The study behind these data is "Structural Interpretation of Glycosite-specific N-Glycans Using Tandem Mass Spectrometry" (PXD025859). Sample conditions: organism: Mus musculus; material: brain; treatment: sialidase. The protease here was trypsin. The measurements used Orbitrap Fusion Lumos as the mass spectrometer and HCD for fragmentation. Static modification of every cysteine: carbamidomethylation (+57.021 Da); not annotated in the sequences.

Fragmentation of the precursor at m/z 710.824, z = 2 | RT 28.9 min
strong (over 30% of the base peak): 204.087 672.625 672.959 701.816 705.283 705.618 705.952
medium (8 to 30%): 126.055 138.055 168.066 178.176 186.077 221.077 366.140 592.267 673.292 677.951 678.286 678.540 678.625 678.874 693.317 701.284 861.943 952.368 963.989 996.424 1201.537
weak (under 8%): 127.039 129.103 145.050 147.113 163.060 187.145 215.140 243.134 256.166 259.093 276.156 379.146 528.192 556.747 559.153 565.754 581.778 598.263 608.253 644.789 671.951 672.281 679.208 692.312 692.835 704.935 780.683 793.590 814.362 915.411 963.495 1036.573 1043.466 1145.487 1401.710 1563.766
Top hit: no confident match
Precursor neutral mass: 1419.633 Da